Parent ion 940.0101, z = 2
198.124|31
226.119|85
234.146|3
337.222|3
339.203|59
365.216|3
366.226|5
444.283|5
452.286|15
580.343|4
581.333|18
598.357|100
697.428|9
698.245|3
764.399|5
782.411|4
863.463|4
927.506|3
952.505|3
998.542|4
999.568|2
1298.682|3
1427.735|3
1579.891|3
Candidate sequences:
1) (cam)-PAILENSVATEVPGPLSK - fair
Measured neutral mass: 1878.006 Da
Explained peaks:
198.124|31 [a2]
226.119|85 [b2]
234.146|3 [y2]
337.222|3 [unassigned]
339.203|59 [b3]
365.216|3 [internal-PGPL]
366.226|5 [unassigned]
444.283|5 [y4]
452.286|15 [b4]
580.343|4 [y6-H2O]
581.333|18 [b5]
598.357|100 [y6]
697.428|9 [y7]
698.245|3 [unassigned]
764.399|5 [b7-H2O]
782.411|4 [b7]
863.463|4 [b8-H2O]
927.506|3 [y9]
952.505|3 [b9]
998.542|4 [y10]
999.568|2 [unassigned]
1298.682|3 [y13]
1427.735|3 [y14]
1579.891|3 [unassigned]

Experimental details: Derived from Verticillium dahliae JR2. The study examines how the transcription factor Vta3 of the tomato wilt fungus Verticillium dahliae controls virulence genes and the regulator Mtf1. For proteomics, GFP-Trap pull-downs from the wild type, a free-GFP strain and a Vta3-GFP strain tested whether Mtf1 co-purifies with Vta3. Experimental condition: strain: JR2; material: mycelium; medium: potato dextrose medium; time: 5 days growth; extract: GFP-Trap pull-down eluate. Enzyme used for proteolysis: trypsin. MS instrument: Q Exactive HF. Fragment peaks have been charge-reduced to 1+ wherever their charge could be determined.